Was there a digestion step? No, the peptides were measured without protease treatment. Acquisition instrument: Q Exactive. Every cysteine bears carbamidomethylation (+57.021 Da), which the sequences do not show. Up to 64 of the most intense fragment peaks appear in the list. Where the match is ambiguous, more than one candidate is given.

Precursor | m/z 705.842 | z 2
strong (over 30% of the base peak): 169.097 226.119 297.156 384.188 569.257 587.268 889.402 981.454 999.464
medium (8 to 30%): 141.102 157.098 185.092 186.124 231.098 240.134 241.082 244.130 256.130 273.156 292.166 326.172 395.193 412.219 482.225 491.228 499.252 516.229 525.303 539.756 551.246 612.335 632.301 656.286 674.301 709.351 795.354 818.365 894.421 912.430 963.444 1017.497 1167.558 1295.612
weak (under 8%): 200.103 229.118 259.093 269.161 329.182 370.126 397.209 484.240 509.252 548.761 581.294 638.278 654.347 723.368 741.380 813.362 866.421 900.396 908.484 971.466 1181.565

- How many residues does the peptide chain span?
  It has 13 residues.

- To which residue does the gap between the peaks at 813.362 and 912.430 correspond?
  The gap is 99.068, which matches valine (V), residue mass 99.068.

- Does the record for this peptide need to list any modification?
  None to report.

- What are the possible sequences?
  EEEKAPEVSPAQP
Confidence in the match: 0.99

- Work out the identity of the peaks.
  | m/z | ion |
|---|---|
| 141.102 | internal-AP-CO |
| 157.098 | internal-SP-CO |
| 169.097 | internal-AP |
| 185.092 | internal-SP |
| 200.103 | internal-AQ |
| 226.119 | y2-H2O+ |
| 229.118 | internal-EV |
| 231.098 | a2+ |
| 241.082 | b2-H2O+ |
| 244.130 | y2+ |
| 256.130 | internal-SPA |
| 259.093 | b2+ |
| 297.156 | y3-H2O+ |
| 326.172 | internal-PEV |
| 329.182 | internal-EKA |
| 370.126 | b3-H2O+ |
| 384.188 | internal-SPAQ |
| 395.193 | y4-NH3+ |
| 397.209 | internal-APEV |
| 412.219 | y4+ |
| 482.225 | y5-NH3+ |
| 491.228 | b9-H2O++ |
| 499.252 | y5+ |
| 516.229 | b4+ |
| 539.756 | b10-H2O++ |
| 548.761 | b10++ |
| 569.257 | b5-H2O+ |
| 581.294 | y6-NH3+ |
| 587.268 | b5+ |
| 709.351 | y7-H2O+ |
| 795.354 | b7-H2O+ |
| 813.362 | b7+ |
| 894.421 | b8-H2O+ |
| 912.430 | b8+ |
| 971.466 | a9+ |
| 981.454 | b9-H2O+ |
| 999.464 | b9+ |
| 1167.558 | b11+ |
| 1295.612 | b12+ |

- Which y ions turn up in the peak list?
  y2, y4 and y5.